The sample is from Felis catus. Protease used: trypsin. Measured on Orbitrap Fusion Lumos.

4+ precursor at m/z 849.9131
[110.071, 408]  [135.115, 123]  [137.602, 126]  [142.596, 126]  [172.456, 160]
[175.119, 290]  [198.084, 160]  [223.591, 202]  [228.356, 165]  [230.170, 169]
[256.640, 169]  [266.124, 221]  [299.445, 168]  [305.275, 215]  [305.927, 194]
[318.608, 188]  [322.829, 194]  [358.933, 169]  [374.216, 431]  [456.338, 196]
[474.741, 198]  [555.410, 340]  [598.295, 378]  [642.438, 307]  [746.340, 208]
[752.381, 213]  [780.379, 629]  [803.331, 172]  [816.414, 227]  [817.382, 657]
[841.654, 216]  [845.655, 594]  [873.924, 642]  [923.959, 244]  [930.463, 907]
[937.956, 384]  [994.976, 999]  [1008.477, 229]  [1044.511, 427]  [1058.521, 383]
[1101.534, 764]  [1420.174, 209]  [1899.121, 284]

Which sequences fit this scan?
(+229.16)-LLVSMC(+57.02)QGNRDENQNVNHQLAQEDAQR
Reliability: very strong, 99%

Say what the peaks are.
| m/z | ion |
|---|---|
| 994.976 | b15^2 |
| 930.463 | y8 |
| 1101.534 | b17^2 |
| 817.382 | y7 |
| 873.924 | b13^2 |
| 780.379 | b18^3 |
| 845.655 | prec-NH3^4 |
| 374.216 | y3 |
| 1044.511 | b16^2 |
| 110.071 | imm H |
| 937.956 | b14^2 |
| 1058.521 | y9 |
| 598.295 | y10^2 |
| 555.410 | b3 |
| 642.438 | b4 |
| 175.119 | y1 |
| 1008.477 | b24^3 |
| 266.124 | int(HQ) |
| 752.381 | b11^2 |
| 746.340 | y6 |
| 456.338 | b2 |
| 230.170 | tag ion |

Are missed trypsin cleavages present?
Yes, 1; the enzyme did not cut after R10.

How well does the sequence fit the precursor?
The computed m/z is 849.9138; the error is therefore -0.8 ppm.